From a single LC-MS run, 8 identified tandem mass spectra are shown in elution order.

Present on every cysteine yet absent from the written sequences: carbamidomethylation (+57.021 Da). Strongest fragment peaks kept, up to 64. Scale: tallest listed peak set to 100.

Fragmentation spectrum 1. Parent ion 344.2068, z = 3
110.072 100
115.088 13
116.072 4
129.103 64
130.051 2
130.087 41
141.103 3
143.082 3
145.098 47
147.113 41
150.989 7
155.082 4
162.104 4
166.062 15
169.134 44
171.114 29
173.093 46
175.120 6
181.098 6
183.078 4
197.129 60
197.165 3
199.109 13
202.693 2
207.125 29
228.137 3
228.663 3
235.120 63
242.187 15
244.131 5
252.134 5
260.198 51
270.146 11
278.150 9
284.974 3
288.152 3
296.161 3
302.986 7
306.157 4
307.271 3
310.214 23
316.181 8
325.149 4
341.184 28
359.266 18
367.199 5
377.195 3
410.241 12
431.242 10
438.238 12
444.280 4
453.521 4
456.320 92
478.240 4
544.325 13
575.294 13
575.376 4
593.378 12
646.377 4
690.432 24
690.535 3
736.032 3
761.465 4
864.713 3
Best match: PTAAPHPVLK
Conf.: 99%
Alternative assignments: none close
What each peak is: y1 (147.113), y2 (260.198), y3 (359.266), y4 (456.320), y4^2 (228.663), y5 (593.378), y6 (690.432), y7 (761.465), b2 (199.109), b3 (270.146), b4 (341.184), b5 (438.238), b6 (575.294), b6^2 (288.152), y1-H2O (129.103), y1-NH3 (130.087), y2-H2O (242.187), b2-H2O (181.098), b3-H2O (252.134), a2 (171.114), a5 (410.241), internal AA-CO (115.088), internal AA (143.082), internal TA-CO (145.098), internal TA-H2O (155.082), internal PV-CO (169.134), internal TA (173.093), internal PV (197.129), internal PH-CO (207.125), internal PH (235.120), internal TAA (244.131), internal APH (306.157), internal PVL (310.214), internal AAPH (377.195), internal PHPV (431.242), internal PHPVL (544.325), H immonium (110.072)

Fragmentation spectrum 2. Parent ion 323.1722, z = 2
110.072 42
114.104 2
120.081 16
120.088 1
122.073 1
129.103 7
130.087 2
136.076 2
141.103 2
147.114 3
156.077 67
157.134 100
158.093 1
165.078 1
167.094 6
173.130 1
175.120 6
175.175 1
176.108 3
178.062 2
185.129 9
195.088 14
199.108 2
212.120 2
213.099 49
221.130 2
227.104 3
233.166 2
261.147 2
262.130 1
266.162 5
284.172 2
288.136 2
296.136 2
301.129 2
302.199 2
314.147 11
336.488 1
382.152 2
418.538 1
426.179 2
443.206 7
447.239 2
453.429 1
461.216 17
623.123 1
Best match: AIFTGH
Conf.: 85%
Alternative assignments: none close
What each peak is: y1 (156.077), y2 (213.099), y3 (314.147), y4 (461.216), b2 (185.129), y2-H2O (195.088), y3-H2O (296.136), y4-H2O (443.206), a2 (157.134), H immonium (110.072), F immonium (120.081)

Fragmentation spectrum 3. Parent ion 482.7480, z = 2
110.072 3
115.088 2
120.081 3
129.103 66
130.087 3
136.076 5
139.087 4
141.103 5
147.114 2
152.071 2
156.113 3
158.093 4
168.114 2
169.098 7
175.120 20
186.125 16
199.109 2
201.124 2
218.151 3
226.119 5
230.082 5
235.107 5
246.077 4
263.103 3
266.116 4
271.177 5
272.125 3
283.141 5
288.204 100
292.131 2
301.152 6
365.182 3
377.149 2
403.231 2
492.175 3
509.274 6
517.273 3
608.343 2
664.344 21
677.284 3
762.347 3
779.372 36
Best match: GKDFNDIR
Conf.: 99%
Alternative assignments: none close
What each peak is: y1 (175.120), y2 (288.204), y3 (403.231), y4 (517.273), y5 (664.344), y6 (779.372), b2 (186.125), b3 (301.152), y1-NH3 (158.093), y2-NH3 (271.177), y6-NH3 (762.347), b2-H2O (168.114), b2-NH3 (169.098), b3-H2O (283.141), internal DF-CO (235.107), internal DF (263.103), internal DFN (377.149), internal DFND (492.175), F immonium (120.081)

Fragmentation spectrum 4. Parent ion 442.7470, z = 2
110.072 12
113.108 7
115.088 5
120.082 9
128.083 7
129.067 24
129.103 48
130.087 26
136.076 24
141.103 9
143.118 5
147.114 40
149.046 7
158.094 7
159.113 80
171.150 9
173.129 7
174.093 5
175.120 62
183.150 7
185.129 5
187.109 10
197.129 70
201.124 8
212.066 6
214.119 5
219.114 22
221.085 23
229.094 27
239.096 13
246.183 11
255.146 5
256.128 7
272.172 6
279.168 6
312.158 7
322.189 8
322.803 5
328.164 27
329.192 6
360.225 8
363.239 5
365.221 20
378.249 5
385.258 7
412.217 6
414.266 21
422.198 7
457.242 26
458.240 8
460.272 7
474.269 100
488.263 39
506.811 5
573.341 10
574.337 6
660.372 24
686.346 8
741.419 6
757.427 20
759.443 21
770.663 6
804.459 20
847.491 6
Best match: (-17.03)-QISVNNVK
Conf.: 99%
Alternative assignments: none close
What each peak is: y1 (147.114), y2 (246.183), y3 (360.225), y4 (474.269), y5 (573.341), y6 (660.372), b3 (312.158), y1-H2O (129.103), y1-NH3 (130.087), y4-NH3 (457.242), a2 (197.129), internal VNN (328.164)

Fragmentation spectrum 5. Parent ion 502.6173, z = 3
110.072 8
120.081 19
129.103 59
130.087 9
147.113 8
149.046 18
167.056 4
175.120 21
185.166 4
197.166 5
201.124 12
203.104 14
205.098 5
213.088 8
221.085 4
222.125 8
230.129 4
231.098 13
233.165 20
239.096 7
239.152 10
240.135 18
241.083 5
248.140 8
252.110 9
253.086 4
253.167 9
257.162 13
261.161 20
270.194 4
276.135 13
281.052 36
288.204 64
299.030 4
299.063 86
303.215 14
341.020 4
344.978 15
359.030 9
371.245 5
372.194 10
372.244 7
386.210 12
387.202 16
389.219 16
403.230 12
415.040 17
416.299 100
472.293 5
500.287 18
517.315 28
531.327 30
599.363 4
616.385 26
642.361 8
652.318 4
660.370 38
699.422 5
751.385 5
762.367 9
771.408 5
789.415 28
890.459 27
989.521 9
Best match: KQFLVTEEDIRK
Conf.: 99%
Alternative assignments: none close
What each peak is: y1 (147.113), y2 (303.215), y3 (416.299), y4 (531.327), y5 (660.370), y6 (789.415), y7 (890.459), y8 (989.521), b2 (257.162), b4 (517.315), b5 (616.385), y1-H2O (129.103), y1-NH3 (130.087), y5-H2O (642.361), y6-H2O (771.408), b2-H2O (239.152), b2-NH3 (240.135), b3-NH3 (387.202), b4-NH3 (500.287), b5-NH3 (599.363), b6-H2O (699.422), internal VT (201.124), internal TE-CO (203.104), internal TE-H2O (213.088), internal TE (231.098), internal FL-CO (233.165), internal QF-CO (248.140), internal FL (261.161), internal IR (270.194), internal QF (276.135), internal QFL (389.219), F immonium (120.081)

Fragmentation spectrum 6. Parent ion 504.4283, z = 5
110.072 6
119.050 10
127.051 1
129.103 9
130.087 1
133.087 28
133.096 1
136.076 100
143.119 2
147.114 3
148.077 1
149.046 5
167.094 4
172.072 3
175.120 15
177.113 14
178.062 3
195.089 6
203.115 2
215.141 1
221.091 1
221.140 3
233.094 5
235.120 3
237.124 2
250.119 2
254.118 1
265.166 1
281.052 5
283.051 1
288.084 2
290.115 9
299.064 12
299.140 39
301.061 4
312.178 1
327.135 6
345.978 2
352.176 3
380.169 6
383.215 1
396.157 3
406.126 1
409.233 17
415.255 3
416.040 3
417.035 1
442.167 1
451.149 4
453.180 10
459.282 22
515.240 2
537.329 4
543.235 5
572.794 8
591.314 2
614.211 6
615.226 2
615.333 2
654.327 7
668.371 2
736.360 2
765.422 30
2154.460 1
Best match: YYDGDVGNYYYGQGHPMKPHR with an M+1 precursor
Conf.: 90%
Alternative assignments: none close
What each peak is: y1 (175.120), y2 (312.178), y3 (409.233), y4 (537.329), y5 (668.371), y6 (765.422), y6^2 (383.215), y10^2 (572.794), y11^2 (654.327), b2 (327.135), b3 (442.167), b5 (614.211), a2 (299.140), internal GH-CO (167.094), internal GN (172.072), internal GH (195.089), internal YG (221.091), internal HP (235.120), internal DGD (288.084), internal GQGH (380.169), internal YDGD (451.149), internal PMKPH (591.314), H immonium (110.072), Y immonium (136.076)

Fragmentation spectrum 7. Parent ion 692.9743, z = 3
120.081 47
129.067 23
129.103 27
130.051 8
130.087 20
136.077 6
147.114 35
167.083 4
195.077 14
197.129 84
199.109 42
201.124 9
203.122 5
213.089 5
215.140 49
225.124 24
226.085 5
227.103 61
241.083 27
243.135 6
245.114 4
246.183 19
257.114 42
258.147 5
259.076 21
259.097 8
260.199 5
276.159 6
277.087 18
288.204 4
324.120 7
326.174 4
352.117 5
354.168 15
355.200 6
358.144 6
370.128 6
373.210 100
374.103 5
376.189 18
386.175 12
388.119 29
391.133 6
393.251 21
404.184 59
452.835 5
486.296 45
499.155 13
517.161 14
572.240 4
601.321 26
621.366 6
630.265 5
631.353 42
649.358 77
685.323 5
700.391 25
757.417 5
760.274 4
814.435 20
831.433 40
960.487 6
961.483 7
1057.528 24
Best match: EIEEEM(+15.99)ENPEMVDLPEK
Conf.: 99%
Alternative assignments: none close
What each peak is: y1 (147.114), y2 (276.159), y3 (373.210), y4 (486.296), y5 (601.321), y6 (700.391), y7 (831.433), y9 (1057.528), b2 (243.135), b5 (630.265), y1-H2O (129.103), y1-NH3 (130.087), y2-H2O (258.147), y3-H2O (355.200), b2-H2O (225.124), b3-H2O (354.168), a2 (215.140), internal DLP (326.174), internal PEM (358.144), internal M(+15.99)EN (391.133), internal PEMVD (572.240), internal PEMVDL (685.323)

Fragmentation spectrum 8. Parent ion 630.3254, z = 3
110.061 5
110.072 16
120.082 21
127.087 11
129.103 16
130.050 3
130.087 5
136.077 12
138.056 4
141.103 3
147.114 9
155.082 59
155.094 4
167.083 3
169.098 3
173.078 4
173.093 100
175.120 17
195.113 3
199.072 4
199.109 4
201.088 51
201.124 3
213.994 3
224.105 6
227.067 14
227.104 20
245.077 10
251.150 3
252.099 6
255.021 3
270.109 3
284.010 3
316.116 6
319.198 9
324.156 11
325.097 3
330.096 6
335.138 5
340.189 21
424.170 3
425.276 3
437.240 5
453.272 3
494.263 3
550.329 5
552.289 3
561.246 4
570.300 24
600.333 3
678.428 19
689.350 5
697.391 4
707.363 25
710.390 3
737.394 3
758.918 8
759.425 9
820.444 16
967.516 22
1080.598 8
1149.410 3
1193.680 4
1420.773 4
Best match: AEDGPPELLFIHGGHTAK
Conf.: 99%
Alternative assignments: none close
What each peak is: y1 (147.114), y3 (319.198), y6 (570.300), y7 (707.363), y8 (820.444), y9 (967.516), y10 (1080.598), y11 (1193.680), y13^2 (710.390), y14^2 (758.918), b2 (201.088), b3 (316.116), y1-H2O (129.103), y1-NH3 (130.087), y2-NH3 (201.124), y6-H2O (552.289), y7-H2O (689.350), a2 (173.093), internal GP-CO (127.087), internal GP (155.082), internal PP (195.113), internal PE-CO (199.109), internal ED-H2O (227.067), internal PE (227.104), internal ED (245.077), internal IH (251.150), internal DGP (270.109), internal PPE (324.156), internal PEL (340.189), internal PPEL (437.240), internal PELL (453.272), internal PPELLF (697.391), H immonium (110.072), F immonium (120.082), y14^2 M+1 (759.425)

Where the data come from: Species of origin: Homo sapiens. Fragmentation mode: HCD.